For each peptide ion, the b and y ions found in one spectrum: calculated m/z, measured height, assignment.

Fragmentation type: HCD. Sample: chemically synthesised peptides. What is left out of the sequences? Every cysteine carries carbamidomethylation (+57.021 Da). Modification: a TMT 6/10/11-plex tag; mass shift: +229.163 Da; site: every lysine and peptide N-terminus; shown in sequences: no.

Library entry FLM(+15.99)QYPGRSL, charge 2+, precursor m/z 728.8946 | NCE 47
132.10 ... 6.00 [y1]
219.13 ... 13.00 [y2]
375.24 ... 6.00 [y3]
377.24 ... 100.00 [b1]
490.32 ... 68.02 [b2]
529.31 ... 37.99 [y5]
637.36 ... 10.00 [b3]
692.37 ... 11.00 [y6]
765.42 ... 4.00 [b4]
820.43 ... 11.00 [y7]
1238.66 ... 7.00 [b8]

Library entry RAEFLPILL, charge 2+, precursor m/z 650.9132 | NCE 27
132.10 ... 1.00 [y1]
245.19 ... 16.00 [y2]
423.76 ... 6.00 [b5++]
455.32 ... 9.00 [y4]
472.28 ... 18.99 [b6++]
528.82 ... 62.99 [b7++]
585.37 ... 100.00 [b8++]
586.35 ... 1.00 [b3]
733.42 ... 2.00 [b4]
846.50 ... 14.00 [b5]
1056.64 ... 14.00 [b7]
1169.72 ... 1.00 [b8]

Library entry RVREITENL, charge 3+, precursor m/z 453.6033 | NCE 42
132.10 ... 76.46 [y1]
193.64 ... 11.76 [b1++]
246.14 ... 7.84 [y2]
321.22 ... 100.00 [b3++]
385.75 ... 90.19 [b4++]
442.29 ... 35.31 [b5++]
492.81 ... 37.27 [b6++]
557.33 ... 100.00 [b7++]
614.35 ... 31.37 [b8++]

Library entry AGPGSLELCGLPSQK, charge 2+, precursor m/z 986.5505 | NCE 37
301.21 ... 21.00 [b1]
358.23 ... 17.00 [b2]
376.28 ... 23.00 [y1]
455.28 ... 2.00 [b3]
504.33 ... 11.00 [y2]
512.30 ... 7.00 [b4]
591.37 ... 5.00 [y3]
599.34 ... 16.00 [b5]
688.42 ... 100.00 [y4]
712.42 ... 12.00 [b6]
801.50 ... 6.00 [y5]
836.45 ... 2.00 [y14++]
841.46 ... 30.00 [b7]
858.52 ... 15.00 [y6]
954.55 ... 15.00 [b8]
1018.56 ... 15.00 [y7]
1114.58 ... 10.00 [b9]
1131.64 ... 10.00 [y8]
1171.60 ... 24.00 [b10]
1260.68 ... 6.00 [y9]
1284.68 ... 22.00 [b11]
1373.77 ... 3.00 [y10]
1460.80 ... 2.00 [y11]
1468.77 ... 1.00 [b13]
1517.82 ... 2.00 [y12]
1596.83 ... 2.00 [b14]
1614.87 ... 4.00 [y13]
1671.89 ... 4.00 [y14]